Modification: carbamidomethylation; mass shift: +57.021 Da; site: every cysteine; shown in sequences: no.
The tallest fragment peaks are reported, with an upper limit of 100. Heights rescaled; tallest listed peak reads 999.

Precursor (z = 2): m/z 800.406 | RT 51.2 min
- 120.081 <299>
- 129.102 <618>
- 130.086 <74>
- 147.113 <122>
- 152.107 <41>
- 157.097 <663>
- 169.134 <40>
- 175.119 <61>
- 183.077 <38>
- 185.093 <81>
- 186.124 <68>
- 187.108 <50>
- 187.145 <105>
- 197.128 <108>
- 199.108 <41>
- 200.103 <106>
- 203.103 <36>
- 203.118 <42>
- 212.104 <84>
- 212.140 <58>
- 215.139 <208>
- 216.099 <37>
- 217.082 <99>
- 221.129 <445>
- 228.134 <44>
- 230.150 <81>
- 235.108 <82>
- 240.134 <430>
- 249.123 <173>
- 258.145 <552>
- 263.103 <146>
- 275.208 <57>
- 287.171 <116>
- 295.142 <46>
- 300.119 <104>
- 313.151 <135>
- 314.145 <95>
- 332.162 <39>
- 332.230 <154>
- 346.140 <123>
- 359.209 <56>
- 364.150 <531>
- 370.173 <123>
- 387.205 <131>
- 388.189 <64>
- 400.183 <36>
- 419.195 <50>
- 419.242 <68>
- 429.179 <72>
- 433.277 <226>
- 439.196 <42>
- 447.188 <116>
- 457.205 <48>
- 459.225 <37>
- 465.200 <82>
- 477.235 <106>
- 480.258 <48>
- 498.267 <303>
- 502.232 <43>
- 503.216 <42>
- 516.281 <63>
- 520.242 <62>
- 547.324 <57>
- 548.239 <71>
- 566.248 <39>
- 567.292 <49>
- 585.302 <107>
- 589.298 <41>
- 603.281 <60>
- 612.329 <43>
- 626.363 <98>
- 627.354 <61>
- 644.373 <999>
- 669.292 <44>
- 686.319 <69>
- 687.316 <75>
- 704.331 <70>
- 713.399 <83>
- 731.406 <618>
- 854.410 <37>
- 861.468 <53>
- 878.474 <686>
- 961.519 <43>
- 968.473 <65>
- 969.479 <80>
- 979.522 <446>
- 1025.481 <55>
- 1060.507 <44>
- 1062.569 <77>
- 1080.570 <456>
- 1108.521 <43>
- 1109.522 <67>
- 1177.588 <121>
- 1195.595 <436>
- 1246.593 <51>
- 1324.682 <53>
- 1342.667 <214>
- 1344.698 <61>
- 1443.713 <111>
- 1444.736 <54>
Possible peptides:
* [Carbamyl]-LTFDTTFSPNTGKK (confidence 0.99)
Share of listed intensity explained: 77%
Source protein: Non-selective voltage-gated ion channel VDAC2 (VDAC2, P45880)
Location: 108-121
Organism: Homo sapiens
Residues whose order the peaks leave open: none
Fragment matches: y(1) = 147.11; y(2) = 275.21; y(3) = 332.23; y(4) = 433.28; y(5) = 547.32; y(6) = 644.37; y(7) = 731.41; y(8) = 878.47; y(9) = 979.52; y(10) = 1080.57; y(11) = 1195.60; y(12) = 1342.67; y(13) = 1443.71; b(1) = 157.10; b(2) = 258.15; b(4) = 520.24; y(1)-NH3 = 130.09; y(6)-H2O = 626.36; y(7)-H2O = 713.40; y(9)-H2O = 961.52; y(11)-H2O = 1177.59; y(11)-H2O^2 = 589.30; b(2)-H2O = 240.13; b(3)-H2O = 387.21; b(4)-H2O = 502.23; b(5)-H2O = 603.28; b(6)-H2O = 704.33; a(1) = 129.10; a(2) = 230.15; SP internal = 185.09; GK internal = 186.12; TT internal = 203.10; PN internal = 212.10; NT internal = 216.10; DT internal = 217.08; TF-CO internal = 221.13; FS internal = 235.11; TF internal = 249.12; FD internal = 263.10; TGK internal = 287.17; PNT-H2O internal = 295.14; PNT internal = 313.15; FSP internal = 332.16; TFD-H2O internal = 346.14; TFD internal = 364.15; PNTG internal = 370.17; SPNT internal = 400.18; TFDT internal = 465.20; PNTGK internal = 498.27; immonium F = 120.08

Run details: The specimen is from Homo sapiens. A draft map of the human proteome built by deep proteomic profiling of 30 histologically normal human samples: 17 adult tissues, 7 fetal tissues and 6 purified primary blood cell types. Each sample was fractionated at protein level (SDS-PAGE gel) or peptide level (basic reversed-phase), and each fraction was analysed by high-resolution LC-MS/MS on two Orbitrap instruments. Sample details: clinical group: histologically normal; time: adult; material: monocytes; extract: basic reversed-phase peptide fractionation; method: basic reversed-phase fractionation, LTQ Orbitrap Elite; fraction: 23. Cleavage enzyme: trypsin. Fragment ions were generated by HCD.